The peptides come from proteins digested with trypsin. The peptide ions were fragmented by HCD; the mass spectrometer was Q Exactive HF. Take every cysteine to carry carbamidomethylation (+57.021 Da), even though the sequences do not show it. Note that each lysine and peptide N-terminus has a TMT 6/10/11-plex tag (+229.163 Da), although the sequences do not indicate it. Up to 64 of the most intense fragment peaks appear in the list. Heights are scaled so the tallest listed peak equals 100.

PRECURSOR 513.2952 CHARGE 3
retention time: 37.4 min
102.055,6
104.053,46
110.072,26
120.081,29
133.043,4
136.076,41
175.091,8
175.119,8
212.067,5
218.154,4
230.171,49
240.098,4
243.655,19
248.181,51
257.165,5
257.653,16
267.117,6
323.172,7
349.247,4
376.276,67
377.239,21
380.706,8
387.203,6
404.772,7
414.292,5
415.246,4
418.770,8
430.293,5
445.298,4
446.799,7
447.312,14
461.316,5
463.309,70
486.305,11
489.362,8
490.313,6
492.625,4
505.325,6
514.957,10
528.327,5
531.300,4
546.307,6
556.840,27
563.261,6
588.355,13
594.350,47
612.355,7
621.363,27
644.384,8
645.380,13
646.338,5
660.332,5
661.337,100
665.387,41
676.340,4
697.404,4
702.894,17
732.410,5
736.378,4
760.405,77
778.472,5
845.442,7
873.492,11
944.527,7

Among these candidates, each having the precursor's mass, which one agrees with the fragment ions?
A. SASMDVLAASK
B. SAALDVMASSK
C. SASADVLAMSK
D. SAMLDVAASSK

The peptide is SASADVLAMSK (C). The matched b and y ions number 2 for A, 2 for B, 10 for C and 2 for D.

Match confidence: 99%
Fragment annotation:
ion	m/z
immonium M	104.053
whole tag	230.171
y1	376.276
y2-H2O	445.298
y2	463.309
b4	546.307
y3	594.350
b5	661.337
y4	665.387
a6	732.410
b6	760.405
y5	778.472
b7	873.492
b8	944.527